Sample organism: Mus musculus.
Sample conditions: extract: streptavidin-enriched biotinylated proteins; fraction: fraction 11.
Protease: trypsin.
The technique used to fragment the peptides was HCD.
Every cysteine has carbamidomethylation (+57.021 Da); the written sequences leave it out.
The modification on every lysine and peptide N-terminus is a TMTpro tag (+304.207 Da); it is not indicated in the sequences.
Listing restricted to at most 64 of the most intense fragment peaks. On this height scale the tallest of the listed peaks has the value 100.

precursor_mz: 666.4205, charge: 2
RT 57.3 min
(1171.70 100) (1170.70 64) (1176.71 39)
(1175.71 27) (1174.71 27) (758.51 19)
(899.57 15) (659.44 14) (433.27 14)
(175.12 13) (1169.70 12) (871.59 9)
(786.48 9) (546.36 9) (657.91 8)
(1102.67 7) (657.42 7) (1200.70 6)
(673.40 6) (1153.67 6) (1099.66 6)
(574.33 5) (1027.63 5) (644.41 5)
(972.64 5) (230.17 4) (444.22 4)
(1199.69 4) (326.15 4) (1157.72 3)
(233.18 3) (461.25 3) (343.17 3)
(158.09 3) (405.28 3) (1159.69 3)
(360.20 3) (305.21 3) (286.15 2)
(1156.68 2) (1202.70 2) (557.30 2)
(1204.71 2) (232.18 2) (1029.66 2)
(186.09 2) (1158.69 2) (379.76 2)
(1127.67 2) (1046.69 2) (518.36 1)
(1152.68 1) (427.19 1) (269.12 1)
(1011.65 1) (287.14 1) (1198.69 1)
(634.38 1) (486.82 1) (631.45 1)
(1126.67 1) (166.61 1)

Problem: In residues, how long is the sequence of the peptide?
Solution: 9 residues.

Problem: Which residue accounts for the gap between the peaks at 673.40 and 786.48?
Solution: A difference of 113.08 is observed; it matches leucine or isoleucine (L/I), residue mass 113.08.

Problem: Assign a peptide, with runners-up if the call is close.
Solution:
#1 QLLVLTGQR (prob. 0.99)

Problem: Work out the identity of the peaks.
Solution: y1-NH3 (158.09); y1 (175.12); TGQ-H2O internal (269.12); y2-NH3 (286.15); TGQ internal (287.14); cleaved tag (305.21); y3-NH3 (343.17); y3 (360.20); a1 (405.28); b1 (433.27); y4-NH3 (444.22); y4 (461.25); a2 (518.36); b2 (546.36); y5-NH3 (557.30); y5 (574.33); a3 (631.45); precursor-H2O++ (657.42); precursor-NH3++ (657.91); b3 (659.44); y6 (673.40); b4 (758.51); y7 (786.48); b5 (871.59); y8 (899.57); b6 (972.64); b7-H2O (1011.65); b7 (1029.66); b8 (1157.72)

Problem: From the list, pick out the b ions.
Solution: b1, b2, b3, b4, b5, b6, b7 and b8.

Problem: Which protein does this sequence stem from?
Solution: Rab3 GTPase-activating protein non-catalytic subunit (Rab3gap2, Q8BMG7), residues 1278 to 1286.

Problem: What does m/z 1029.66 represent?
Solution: That peak, m/z 1029.66, is b7: the first 7 residues (QLLVLTG), charge 1+.

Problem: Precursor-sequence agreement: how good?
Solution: Against the calculated m/z of 666.4201, the error is +0.5 ppm.